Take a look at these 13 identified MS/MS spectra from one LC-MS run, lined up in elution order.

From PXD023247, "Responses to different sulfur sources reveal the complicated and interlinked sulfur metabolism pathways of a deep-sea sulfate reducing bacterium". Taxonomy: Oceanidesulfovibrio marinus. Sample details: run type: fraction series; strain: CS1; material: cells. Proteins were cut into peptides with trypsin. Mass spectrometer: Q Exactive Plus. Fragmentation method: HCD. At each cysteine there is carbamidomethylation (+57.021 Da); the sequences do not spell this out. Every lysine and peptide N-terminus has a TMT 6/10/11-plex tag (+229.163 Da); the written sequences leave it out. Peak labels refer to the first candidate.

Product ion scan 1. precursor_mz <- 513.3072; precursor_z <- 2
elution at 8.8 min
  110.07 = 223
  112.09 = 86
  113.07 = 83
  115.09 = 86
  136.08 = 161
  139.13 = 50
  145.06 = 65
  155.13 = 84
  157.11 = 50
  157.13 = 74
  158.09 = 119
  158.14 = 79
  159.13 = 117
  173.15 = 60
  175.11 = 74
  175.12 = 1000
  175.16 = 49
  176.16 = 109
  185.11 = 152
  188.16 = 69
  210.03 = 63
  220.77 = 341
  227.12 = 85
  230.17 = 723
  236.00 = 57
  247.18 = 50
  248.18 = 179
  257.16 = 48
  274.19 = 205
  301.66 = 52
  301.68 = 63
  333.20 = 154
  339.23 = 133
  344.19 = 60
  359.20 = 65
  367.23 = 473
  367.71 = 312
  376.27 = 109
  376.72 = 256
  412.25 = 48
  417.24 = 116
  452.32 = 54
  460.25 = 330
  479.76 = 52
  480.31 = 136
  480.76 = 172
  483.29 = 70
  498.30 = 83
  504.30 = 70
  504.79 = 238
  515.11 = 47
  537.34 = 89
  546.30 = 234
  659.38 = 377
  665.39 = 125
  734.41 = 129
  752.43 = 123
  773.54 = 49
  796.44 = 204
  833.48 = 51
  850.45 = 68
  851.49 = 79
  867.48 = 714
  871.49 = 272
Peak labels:
y1+	175.12
y2+	274.19
y5+	546.30
y6+	659.38
b1+	367.23
b2+	480.31
b3+	537.34
b4+	665.39
b4++	333.20
b5+	752.43
b5++	376.72
b6+	851.49
y1-H2O+	157.11
y1-NH3+	158.09
y2-NH3+	257.16
y3-NH3+	344.19
b5-H2O+	734.41
b5-H2O++	367.71
b6-H2O+	833.48
b6-H2O++	417.24
a1+	339.23
a2+	452.32
precursor-H2O++	504.30
precursor-NH3++	504.79
imm(H)	110.07
imm(R-NH3)	112.09
intact tag	230.17
Assignment: HIGQSVR
Chance of being right: 0.99
Not ruled out: nothing close
Elemental formula: C41[13C]4H77N14[15N]O12
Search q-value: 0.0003
Stretches of unproven order: none

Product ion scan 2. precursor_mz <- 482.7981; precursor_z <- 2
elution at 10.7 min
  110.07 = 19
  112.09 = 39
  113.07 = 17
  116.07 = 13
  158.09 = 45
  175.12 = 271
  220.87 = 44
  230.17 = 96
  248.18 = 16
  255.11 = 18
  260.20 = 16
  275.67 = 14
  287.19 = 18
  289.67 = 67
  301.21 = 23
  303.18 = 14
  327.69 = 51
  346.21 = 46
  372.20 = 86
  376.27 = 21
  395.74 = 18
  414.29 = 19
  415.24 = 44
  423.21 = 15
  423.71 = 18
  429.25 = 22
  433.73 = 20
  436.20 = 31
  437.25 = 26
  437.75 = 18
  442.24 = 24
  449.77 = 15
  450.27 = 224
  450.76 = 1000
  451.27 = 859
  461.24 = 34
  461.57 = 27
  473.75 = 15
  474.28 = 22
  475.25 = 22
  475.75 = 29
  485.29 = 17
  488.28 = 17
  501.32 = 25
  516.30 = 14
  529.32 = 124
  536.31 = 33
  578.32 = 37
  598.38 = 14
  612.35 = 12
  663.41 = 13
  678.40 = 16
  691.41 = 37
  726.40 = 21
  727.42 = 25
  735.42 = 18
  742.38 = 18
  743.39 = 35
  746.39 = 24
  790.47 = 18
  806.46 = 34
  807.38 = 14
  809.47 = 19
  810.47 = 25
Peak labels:
y1+	175.12
y6+	678.40
b1+	287.19
b4+	578.32
b4++	289.67
b5+	691.41
b5++	346.21
b6+	790.47
b6++	395.74
y1-NH3+	158.09
a5+	663.41
precursor-NH3++	474.28
imm(H)	110.07
imm(R-NH3)	112.09
intact tag	230.17
Assignment: GPGHLVR
Chance of being right: 0.90
Not ruled out: nothing close
Elemental formula: C40[13C]4H74N13[15N]O10
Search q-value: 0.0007
Stretches of unproven order: P2-H4

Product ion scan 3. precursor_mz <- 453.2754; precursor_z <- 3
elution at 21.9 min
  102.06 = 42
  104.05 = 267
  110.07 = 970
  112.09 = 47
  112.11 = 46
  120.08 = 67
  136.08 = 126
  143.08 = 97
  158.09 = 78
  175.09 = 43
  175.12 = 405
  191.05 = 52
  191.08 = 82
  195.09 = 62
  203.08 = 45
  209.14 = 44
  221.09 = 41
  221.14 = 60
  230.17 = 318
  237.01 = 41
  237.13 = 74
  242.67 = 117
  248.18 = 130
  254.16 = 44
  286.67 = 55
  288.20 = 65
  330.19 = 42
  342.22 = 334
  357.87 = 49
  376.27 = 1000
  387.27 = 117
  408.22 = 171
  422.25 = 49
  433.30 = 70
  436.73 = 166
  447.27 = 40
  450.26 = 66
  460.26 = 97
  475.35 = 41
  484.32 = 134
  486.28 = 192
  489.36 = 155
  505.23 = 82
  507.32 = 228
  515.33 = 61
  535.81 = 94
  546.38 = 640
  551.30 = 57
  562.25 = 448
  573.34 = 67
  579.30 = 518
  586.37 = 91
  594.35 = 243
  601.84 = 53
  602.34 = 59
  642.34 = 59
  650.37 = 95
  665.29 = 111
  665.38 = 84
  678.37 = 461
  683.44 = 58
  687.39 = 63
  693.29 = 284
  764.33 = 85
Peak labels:
y1+	175.12
y2+	288.20
y3+	387.27
y4+	515.33
y5+	586.37
b3++	286.67
b4++	330.19
b6++	422.25
b7++	486.28
b8++	535.81
y1-NH3+	158.09
b4-NH3+	642.34
precursor-H2O+++	447.27
imm(E)	102.06
imm(R-NH3)	112.09
intact tag	230.17
Assignment: RGESLAQVIR
Chance of being right: 0.90
Not ruled out: nothing close
Elemental formula: C55[13C]4H105N18[15N]O17
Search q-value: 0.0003
Stretches of unproven order: R1-E3
Probable second peptide in the scan: CDGMASMK/3 at m/z 453.23, with y1+ 376.27, b2+ 505.23, y2+ 507.32, b3+ 562.25, y3+ 594.35, y4+ 665.38, b4+ 693.29, b5+ 764.33

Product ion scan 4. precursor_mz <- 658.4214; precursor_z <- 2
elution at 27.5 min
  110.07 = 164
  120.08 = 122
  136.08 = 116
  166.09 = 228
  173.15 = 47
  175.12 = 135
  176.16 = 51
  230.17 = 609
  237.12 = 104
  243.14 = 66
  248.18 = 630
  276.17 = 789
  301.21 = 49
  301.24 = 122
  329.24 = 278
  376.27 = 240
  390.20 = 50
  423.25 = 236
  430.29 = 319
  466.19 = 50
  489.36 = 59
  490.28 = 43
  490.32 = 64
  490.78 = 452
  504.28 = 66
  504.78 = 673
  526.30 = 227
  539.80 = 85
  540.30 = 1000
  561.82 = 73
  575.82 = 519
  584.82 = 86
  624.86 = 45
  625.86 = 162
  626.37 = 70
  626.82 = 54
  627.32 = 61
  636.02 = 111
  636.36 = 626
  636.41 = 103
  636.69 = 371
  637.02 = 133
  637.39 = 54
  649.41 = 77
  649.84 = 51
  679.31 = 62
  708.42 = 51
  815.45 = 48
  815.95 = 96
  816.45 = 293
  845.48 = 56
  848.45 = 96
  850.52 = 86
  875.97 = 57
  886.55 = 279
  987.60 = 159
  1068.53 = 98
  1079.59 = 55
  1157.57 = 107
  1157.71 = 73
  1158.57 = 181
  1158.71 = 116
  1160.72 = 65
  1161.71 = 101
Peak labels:
y1+	376.27
y2+	489.36
y6+	886.55
y7+	987.60
b1+	329.24
b2+	430.29
a1+	301.24
precursor-H2O++	649.41
intact tag	230.17
Assignment: VTPATQLK
Chance of being right: 0.90
Not ruled out: nothing close
Elemental formula: C54[13C]8H108N12[15N]2O16
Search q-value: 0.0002
Stretches of unproven order: P3-Q6

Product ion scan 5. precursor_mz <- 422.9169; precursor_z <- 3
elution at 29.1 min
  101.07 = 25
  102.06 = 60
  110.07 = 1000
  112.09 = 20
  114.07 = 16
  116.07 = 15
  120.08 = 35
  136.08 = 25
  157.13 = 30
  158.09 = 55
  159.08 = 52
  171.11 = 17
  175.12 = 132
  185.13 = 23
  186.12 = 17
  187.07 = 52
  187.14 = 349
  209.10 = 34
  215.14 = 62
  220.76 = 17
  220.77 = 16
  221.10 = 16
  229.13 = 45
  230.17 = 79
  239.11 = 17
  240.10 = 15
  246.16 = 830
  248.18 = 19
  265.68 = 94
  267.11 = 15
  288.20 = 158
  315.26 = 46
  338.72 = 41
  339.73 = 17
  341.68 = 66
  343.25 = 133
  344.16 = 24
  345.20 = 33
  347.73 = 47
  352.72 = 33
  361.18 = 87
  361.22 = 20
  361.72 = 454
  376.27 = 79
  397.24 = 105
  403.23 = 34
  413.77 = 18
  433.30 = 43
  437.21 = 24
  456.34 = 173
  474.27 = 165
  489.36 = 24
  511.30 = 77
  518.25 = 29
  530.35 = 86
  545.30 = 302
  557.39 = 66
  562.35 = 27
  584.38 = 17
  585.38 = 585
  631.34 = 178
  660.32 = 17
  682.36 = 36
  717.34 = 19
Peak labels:
y1+	175.12
y2+	246.16
y3+	361.18
y4+	474.27
y5+	545.30
y6+	682.36
y6++	341.68
b1+	343.25
b2+	456.34
b3+	585.38
b4++	361.72
b5++	397.24
b7++	511.30
y1-NH3+	158.09
y2-NH3+	229.13
y3-NH3+	344.16
b4-H2O++	352.72
a1+	315.26
a3+	557.39
internal AL-CO	157.13
internal DA-CO	159.08
internal AL	185.13
internal DA	187.07
internal HA	209.10
internal EH-CO	239.11
internal EH	267.11
internal HALD	437.21
imm(E)	102.06
imm(H)	110.07
imm(R-NH3)	112.09
intact tag	230.17
Assignment: ILEHALDAR
Chance of being right: 0.99
Not ruled out: nothing close
Elemental formula: C53[13C]4H96N15[15N]O16
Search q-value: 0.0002
Stretches of unproven order: none

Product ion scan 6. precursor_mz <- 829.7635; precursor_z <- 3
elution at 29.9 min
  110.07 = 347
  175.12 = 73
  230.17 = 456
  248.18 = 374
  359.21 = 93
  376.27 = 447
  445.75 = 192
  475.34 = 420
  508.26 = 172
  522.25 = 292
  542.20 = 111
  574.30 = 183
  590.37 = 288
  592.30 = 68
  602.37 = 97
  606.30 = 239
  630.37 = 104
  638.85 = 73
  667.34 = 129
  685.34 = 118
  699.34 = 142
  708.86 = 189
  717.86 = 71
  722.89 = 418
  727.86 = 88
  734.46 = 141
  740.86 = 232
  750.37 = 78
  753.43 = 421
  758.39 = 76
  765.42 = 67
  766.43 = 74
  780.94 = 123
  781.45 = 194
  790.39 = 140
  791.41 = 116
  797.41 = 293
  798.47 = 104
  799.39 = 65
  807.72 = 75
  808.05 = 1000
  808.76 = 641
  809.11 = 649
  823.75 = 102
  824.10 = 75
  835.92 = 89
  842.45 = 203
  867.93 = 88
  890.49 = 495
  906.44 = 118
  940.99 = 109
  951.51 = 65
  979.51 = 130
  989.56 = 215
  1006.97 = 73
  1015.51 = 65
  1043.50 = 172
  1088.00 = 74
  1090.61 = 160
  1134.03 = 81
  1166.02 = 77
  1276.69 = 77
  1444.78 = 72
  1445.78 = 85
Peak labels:
y1+	376.27
y2+	475.34
y3+	590.37
y4+	753.43
y5+	890.49
y5++	445.75
y6+	989.56
y7+	1090.61
y8+	1276.69
y8++	638.85
y10+	1444.78
y10++	722.89
b1+	359.21
b4+	630.37
b6+	906.44
b7+	1043.50
b7++	522.25
b9++	606.30
b10++	699.34
b12++	799.39
b13++	867.93
b15++	1006.97
b6-CH4SO+	842.45
b7-CH4SO+	979.51
b11-H2O++	740.86
b12-H2O++	790.39
a4+	602.37
a7+	1015.51
precursor-H2O+++	823.75
imm(H)	110.07
intact tag	230.17
y10+ isotope	1445.78
Assignment: EATVM(ox)EHPAWTVHYDVK
Chance of being right: 0.99
Not ruled out: nothing close
Elemental formula: C107[13C]8H173N25[15N]2O32S
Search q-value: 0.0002
Stretches of unproven order: A2-V4, M5-E6, P8-A9

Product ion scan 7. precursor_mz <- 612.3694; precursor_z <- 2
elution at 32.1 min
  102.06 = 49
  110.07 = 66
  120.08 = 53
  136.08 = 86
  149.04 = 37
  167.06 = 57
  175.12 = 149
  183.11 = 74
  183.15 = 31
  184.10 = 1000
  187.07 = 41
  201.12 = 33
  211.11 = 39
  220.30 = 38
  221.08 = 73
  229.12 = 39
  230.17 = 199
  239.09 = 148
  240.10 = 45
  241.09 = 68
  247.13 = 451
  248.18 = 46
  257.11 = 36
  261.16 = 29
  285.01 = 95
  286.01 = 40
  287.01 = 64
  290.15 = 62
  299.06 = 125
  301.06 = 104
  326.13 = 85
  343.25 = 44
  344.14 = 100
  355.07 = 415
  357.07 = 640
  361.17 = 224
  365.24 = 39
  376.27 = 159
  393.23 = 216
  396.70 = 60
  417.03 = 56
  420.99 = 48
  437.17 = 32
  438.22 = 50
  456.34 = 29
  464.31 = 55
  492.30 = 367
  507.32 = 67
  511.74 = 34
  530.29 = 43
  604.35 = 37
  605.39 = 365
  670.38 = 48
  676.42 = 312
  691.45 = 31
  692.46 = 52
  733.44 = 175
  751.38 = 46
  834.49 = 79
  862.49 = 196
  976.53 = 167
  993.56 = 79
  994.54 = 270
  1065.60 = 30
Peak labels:
y1+	175.12
y2+	290.15
b1+	343.25
b2+	456.34
b4+	692.46
imm(E)	102.06
imm(H)	110.07
intact tag	230.17
Assignment: LLHVIEDR
Chance of being right: 0.90
Not ruled out: nothing close
Elemental formula: C52[13C]4H95N14[15N]O15
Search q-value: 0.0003
Stretches of unproven order: H3-V4, I5-E6

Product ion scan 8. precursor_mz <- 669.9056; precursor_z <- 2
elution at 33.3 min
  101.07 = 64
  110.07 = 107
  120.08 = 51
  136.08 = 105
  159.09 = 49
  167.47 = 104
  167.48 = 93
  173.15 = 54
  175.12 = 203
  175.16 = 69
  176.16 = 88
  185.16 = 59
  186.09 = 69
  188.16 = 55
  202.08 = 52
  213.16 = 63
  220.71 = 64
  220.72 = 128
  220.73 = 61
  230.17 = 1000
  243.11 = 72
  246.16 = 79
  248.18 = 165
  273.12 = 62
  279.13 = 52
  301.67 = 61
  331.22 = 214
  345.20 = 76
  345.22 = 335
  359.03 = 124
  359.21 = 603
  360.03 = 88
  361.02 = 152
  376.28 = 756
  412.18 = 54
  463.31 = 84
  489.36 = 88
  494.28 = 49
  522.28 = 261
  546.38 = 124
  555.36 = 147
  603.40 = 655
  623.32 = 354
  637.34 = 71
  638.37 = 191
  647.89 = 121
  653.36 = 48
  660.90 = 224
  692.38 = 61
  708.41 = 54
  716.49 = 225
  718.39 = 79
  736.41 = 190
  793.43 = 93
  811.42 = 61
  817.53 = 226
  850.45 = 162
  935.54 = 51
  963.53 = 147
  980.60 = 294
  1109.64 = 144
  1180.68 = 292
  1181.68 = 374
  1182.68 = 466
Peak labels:
y1+	376.28
y2+	489.36
y3+	546.38
y4+	603.40
y5+	716.49
y6+	817.53
y7+	980.60
b1+	359.21
b2+	522.28
b3+	623.32
b4+	736.41
b5+	793.43
b6+	850.45
b7+	963.53
b4-H2O+	718.39
a1+	331.22
a2+	494.28
a4+	708.41
a7+	935.54
precursor-H2O++	660.90
imm(Y)	136.08
intact tag	230.17
Assignment: EYTIGGIK
Chance of being right: 0.99
Not ruled out: nothing close
Elemental formula: C56[13C]8H105N11[15N]2O17
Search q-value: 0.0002
Stretches of unproven order: none

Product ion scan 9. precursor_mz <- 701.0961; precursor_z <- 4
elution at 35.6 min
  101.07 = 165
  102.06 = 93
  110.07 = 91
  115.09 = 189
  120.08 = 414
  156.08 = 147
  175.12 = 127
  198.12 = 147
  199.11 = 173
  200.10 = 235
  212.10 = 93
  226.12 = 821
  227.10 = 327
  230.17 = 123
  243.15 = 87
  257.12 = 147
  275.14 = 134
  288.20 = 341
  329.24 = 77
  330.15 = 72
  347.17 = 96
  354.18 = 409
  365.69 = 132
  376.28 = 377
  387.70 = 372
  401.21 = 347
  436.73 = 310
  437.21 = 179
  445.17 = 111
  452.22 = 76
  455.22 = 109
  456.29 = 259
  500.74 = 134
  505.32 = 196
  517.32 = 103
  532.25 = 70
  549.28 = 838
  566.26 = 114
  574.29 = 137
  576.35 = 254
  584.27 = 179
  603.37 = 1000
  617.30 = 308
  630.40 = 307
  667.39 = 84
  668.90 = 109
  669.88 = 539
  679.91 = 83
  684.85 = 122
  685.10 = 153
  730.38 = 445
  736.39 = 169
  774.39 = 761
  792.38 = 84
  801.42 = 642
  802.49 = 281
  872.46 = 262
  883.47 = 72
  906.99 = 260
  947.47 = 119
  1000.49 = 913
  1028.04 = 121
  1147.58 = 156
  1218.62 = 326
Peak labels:
y1+	175.12
y5+	549.28
y5++	275.14
y7+	774.39
y7++	387.70
y9+	1000.49
y9++	500.74
y14++	792.38
b3+	617.30
b4+	730.38
b5+	801.42
b6+	872.46
b8+	1147.58
b9+	1218.62
y5-NH3+	532.25
internal PGG	212.10
internal AQF	347.17
internal PQQ	354.18
internal PQQT	455.22
internal PQQTE	584.27
imm(Q)	101.07
imm(E)	102.06
imm(F)	120.08
intact tag	230.17
Assignment: EEELAAQFAPQQTEPEPQPGGYR
Chance of being right: 0.99
Not ruled out: nothing close
Elemental formula: C120[13C]4H186N31[15N]O42
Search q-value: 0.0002
Stretches of unproven order: E1-E3, Q7-F8, P10-E14, P15-E16, P17-Q18, P19-Y22

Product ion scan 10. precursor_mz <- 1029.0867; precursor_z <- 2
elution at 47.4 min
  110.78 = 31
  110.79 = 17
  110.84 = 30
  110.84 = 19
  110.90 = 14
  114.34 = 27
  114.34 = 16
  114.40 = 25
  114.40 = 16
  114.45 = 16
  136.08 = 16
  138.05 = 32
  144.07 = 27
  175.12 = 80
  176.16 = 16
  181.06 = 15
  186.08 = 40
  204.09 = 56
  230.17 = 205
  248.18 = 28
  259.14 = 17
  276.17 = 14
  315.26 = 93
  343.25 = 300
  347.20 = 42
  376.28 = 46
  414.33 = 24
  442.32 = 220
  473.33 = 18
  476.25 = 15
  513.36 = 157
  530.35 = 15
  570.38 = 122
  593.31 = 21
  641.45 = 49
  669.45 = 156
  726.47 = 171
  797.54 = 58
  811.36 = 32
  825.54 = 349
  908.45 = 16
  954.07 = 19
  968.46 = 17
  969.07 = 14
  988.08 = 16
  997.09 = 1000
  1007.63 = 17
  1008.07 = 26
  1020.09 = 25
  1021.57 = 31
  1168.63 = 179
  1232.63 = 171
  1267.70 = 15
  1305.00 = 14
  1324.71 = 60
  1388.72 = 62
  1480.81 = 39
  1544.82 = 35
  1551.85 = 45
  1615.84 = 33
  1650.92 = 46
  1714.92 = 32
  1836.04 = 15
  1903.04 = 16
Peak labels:
y1+	175.12
y2+	276.17
y3+	347.20
y4+	476.25
y8+	908.45
y11+	1232.63
y13+	1388.72
y15+	1544.82
y16+	1615.84
y17+	1714.92
b1+	343.25
b2+	442.32
b3+	513.36
b4+	570.38
b5+	669.45
b6+	726.47
b7+	825.54
y2-NH3+	259.14
y11-CH4SO+	1168.63
y12-CH4SO+	1267.70
y13-CH4SO+	1324.71
y15-CH4SO+	1480.81
y16-CH4SO+	1551.85
y17-CH4SO+	1650.92
a1+	315.26
a2+	414.33
a5+	641.45
a7+	797.54
precursor-CH4SO++	997.09
precursor-H2O++	1020.09
intact tag	230.17
Assignment: IVAGVGVPQVTAIM(ox)EATR
Chance of being right: 0.99
Not ruled out: nothing close
Elemental formula: C87[13C]4H158N23[15N]O27S
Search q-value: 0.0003
Stretches of unproven order: P8-V10, T11-M14

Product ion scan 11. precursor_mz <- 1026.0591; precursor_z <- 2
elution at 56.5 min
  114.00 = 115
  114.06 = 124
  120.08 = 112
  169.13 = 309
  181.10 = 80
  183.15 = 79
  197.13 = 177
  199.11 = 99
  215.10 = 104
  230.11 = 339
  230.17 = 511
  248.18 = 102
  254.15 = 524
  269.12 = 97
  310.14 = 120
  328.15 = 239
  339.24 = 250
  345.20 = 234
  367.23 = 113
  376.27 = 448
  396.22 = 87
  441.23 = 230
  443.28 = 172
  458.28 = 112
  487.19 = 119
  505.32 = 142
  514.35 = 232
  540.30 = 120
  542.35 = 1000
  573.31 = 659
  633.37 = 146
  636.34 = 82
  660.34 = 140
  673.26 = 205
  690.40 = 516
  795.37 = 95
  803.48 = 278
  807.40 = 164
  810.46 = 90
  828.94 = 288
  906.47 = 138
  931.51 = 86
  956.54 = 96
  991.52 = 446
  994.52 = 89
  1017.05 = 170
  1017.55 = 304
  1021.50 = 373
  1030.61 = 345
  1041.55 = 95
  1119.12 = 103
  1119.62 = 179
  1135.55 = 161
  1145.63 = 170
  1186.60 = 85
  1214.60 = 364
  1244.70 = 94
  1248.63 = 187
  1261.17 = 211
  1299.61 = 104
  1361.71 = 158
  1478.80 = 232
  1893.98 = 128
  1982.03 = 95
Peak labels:
y1+	376.27
y2+	505.32
y4+	633.37
y5+	690.40
y6+	803.48
y8+	1030.61
y9+	1145.63
y10+	1244.70
y12+	1478.80
b1+	345.20
b2+	458.28
b3+	573.31
b4+	660.34
b5+	807.40
b6+	906.47
b7+	1021.50
b8+	1135.55
b9+	1248.63
b10+	1361.71
precursor-H2O++	1017.05
precursor-NH3++	1017.55
imm(F)	120.08
intact tag	230.17
Assignment: DIDSFVDNIIGGAEK
Chance of being right: 0.99
Not ruled out: nothing close
Elemental formula: C85[13C]8H149N19[15N]2O30
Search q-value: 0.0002
Stretches of unproven order: G12-A13

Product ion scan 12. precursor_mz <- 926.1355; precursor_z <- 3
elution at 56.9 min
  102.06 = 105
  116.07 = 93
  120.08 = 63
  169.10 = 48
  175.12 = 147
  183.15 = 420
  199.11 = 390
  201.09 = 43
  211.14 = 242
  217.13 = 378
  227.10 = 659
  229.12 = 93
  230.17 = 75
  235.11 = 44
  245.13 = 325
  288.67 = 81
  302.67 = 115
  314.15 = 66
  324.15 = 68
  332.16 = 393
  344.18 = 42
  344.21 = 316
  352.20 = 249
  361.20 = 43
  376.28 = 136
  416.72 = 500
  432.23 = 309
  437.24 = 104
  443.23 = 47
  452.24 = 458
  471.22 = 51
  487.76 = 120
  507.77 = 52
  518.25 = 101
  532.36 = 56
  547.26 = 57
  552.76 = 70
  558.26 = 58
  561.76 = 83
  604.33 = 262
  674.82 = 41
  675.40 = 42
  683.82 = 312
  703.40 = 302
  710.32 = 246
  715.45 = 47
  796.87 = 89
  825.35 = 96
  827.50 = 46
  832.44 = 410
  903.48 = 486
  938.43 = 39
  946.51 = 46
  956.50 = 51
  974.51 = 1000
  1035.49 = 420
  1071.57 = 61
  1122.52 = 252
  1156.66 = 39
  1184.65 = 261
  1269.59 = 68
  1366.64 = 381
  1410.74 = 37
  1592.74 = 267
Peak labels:
y1+	175.12
y2+	361.20
y3+	432.23
y4+	547.26
y5+	710.32
y6+	825.35
y7+	938.43
y8+	1035.49
y8++	518.25
y9+	1122.52
y9++	561.76
y10+	1269.59
y11+	1366.64
y11++	683.82
y13+	1592.74
y13++	796.87
b1+	344.21
b3+	604.33
b4+	703.40
b5+	832.44
b6+	903.48
b7+	974.51
b8+	1071.57
b9+	1184.65
b11+	1410.74
y2-NH3+	344.18
y9-H2O++	552.76
y11-H2O++	674.82
b7-H2O+	956.50
a4+	675.40
a9+	1156.66
internal AP	169.10
internal PL-CO	183.15
internal PE-CO	199.11
internal EA	201.09
internal PL	211.14
internal PF-CO	217.13
internal PE	227.10
internal VE	229.12
internal FS	235.11
internal PF	245.13
internal PFS-H2O	314.15
internal PEP	324.15
internal PFS	332.16
internal PLPE	437.24
internal PEPF	471.22
internal PEPFS	558.26
imm(E)	102.06
imm(F)	120.08
intact tag	230.17
Assignment: NPYVEAAPLPEPFSPLDYDAWR
Chance of being right: 0.99
Not ruled out: nothing close
Elemental formula: C128[13C]4H187N28[15N]O37
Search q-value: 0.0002
Stretches of unproven order: P2-Y3, P10-E11

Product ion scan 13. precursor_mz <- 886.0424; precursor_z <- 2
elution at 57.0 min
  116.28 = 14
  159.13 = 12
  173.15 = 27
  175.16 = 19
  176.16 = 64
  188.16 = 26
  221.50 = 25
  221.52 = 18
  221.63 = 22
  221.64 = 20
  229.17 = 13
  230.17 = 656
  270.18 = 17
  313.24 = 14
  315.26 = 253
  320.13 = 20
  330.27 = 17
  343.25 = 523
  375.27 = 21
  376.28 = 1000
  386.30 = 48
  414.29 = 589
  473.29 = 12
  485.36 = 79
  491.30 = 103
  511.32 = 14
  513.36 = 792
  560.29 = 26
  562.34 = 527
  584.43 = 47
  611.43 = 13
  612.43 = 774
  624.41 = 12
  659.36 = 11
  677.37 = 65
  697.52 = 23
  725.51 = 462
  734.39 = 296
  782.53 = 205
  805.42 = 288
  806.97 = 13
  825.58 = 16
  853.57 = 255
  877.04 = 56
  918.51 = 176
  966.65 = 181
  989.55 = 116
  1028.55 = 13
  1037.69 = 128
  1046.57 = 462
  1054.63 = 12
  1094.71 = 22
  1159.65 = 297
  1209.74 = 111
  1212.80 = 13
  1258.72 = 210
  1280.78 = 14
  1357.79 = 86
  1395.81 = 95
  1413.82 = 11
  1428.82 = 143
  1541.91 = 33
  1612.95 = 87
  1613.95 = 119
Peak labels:
y1+	376.28
y2+	491.30
y3+	562.34
y4+	677.37
y5+	734.39
y6+	805.42
y7+	918.51
y8+	989.55
y9+	1046.57
y10+	1159.65
y11+	1258.72
y12+	1357.79
y13+	1428.82
b1+	343.25
b2+	414.29
b3+	513.36
b4+	612.43
b5+	725.51
b6+	782.53
b7+	853.57
b8+	966.65
b9+	1037.69
b10+	1094.71
b11+	1209.74
b12+	1280.78
b13+	1395.81
y2-H2O+	473.29
y4-H2O+	659.36
y9-H2O+	1028.55
a1+	315.26
a2+	386.30
a3+	485.36
a4+	584.43
a5+	697.52
a7+	825.58
precursor-H2O++	877.04
internal AVV	270.18
intact tag	230.17
Assignment: IAVVLGALAGDADK
Chance of being right: 0.99
Not ruled out: nothing close
Elemental formula: C74[13C]8H141N17[15N]2O23
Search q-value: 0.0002
Stretches of unproven order: none